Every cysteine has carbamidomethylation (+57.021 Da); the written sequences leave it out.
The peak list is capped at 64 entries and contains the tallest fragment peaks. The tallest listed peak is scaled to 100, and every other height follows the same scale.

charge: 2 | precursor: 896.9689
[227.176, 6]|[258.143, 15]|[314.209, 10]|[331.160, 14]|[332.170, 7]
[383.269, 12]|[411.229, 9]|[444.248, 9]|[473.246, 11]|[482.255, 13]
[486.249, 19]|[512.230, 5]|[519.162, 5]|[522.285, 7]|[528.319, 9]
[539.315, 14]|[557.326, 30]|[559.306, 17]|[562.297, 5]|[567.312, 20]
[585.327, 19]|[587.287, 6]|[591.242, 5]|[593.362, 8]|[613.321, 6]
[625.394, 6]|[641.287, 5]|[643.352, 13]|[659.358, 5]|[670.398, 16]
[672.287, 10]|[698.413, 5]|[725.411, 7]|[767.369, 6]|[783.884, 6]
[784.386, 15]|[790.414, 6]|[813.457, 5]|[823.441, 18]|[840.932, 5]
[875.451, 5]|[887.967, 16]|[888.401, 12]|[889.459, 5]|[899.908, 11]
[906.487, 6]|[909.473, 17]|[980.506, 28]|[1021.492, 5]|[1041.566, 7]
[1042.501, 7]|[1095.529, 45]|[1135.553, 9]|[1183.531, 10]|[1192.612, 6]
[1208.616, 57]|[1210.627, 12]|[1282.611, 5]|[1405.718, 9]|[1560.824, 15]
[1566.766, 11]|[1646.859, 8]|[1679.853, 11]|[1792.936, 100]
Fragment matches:
909.473	y8
980.506	y9 +A
1095.529	y10 +D
1208.616	y11 +I
1566.766	y15
783.884	y15^2
1679.853	y16 +L
227.176	b2 +LL
314.209	b3 +S
486.249	b5 +DG
585.327	b6 +V
698.413	b7 +I
258.143	y2-18
411.229	b4-18
567.312	b6-18
887.967	precursor-18^2
1792.936	precursor
Top candidate: LLSDGVIDASYVNGLEK
Match confidence: 99%
Calculated monoisotopic mass: 1791.9254 Da
Intensity explained: 48%
Backbone bonds with an ion: 8 of 16
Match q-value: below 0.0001
Species: Flavobacterium johnsoniae
Observed mass: 1791.923 Da
Order taken from the database: D4-G5, S10-K17

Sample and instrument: Species of origin: Flavobacterium johnsoniae. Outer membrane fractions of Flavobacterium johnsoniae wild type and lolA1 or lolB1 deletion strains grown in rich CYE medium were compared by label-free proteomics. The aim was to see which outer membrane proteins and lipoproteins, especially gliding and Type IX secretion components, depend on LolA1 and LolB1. The peptides come from proteins digested with trypsin. Acquisition instrument: timsTOF Pro.